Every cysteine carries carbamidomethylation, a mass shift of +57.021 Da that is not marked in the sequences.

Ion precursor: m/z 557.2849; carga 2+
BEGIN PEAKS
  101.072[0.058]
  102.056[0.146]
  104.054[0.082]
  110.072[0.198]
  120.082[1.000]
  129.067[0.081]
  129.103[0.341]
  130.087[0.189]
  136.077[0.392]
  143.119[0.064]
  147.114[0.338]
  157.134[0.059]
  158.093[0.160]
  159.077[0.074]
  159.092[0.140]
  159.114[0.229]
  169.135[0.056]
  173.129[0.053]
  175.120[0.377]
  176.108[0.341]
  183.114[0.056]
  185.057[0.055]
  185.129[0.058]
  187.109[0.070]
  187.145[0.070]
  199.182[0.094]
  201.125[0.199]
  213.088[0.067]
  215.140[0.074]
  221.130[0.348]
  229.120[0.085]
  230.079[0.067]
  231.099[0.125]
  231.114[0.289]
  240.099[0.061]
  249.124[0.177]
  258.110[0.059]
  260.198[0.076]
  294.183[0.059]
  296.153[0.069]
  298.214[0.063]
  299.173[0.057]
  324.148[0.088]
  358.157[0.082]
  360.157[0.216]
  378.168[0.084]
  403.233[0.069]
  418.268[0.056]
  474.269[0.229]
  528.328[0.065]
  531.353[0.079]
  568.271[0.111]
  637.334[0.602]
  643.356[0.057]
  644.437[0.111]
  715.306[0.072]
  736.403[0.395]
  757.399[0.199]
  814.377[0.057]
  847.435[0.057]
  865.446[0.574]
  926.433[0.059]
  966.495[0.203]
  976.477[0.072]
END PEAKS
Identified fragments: y1 +R = 175.120, y3 +IN[Deamidated] = 403.233, y4 +A = 474.269, y5 +Y = 637.334, y6 +V = 736.403, y7 +E = 865.446, y8 +T = 966.495, b2 +FT = 249.124, b3 +E = 378.168, y1-NH3 = 158.093, y7-H2O = 847.435, b2-H2O = 231.114, b3-H2O = 360.157, a2 = 221.130, internal AI-CO = 157.134, internal AI = 185.129, internal EV-CO = 201.125, internal TE-H2O = 213.088, internal EV = 229.120, internal TE = 231.099, imm(E) = 102.056, imm(F) = 120.082, imm(Y) = 136.077
Leading candidate: FTEVYAIN[Deamidated]R
How sure: 0.99
Calculated monoisotopic mass: 1112.5502 Da | Precursor error: +4.5 ppm | Order taken from the database: I7-N8

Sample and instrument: In terms of species, the sample is from Homo sapiens. The enzyme used for digestion was trypsin. For these spectra the fragmentation method was HCD.